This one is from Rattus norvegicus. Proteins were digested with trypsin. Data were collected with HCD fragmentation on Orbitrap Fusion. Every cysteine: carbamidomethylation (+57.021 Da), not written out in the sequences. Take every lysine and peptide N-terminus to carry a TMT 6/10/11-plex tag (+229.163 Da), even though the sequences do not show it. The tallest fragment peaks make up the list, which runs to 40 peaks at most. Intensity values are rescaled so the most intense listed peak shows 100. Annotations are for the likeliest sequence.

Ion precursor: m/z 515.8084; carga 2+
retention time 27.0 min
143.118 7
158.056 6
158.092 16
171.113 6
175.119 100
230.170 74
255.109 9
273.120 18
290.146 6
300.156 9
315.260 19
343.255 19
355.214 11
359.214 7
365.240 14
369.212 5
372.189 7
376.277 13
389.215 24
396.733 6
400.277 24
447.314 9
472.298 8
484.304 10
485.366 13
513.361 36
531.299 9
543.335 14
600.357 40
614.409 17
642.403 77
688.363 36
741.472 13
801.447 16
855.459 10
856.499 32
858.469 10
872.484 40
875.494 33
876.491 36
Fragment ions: 175.119 y1, 290.146 y2, 389.215 y3, 688.363 y6, 343.255 b1, 400.277 b2, 513.361 b3, 642.403 b4, 741.472 b5, 856.499 b6, 158.092 y1-NH3, 273.120 y2-NH3, 372.189 y3-NH3, 315.260 a1, 485.366 a3, 614.409 a4, 143.118 GL-CO internal, 171.113 GL internal, 300.156 GLE internal, 230.170 intact tag
Best candidate: IGLEVDR [very high, 99%]
Chemical formula: C42[13C]4H80N11[15N]O14; Matched intensity: 64%; Backbone bonds with an ion: 6 of 6; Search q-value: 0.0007; Species: Rattus norvegicus; Measured neutral mass: 1029.602 Da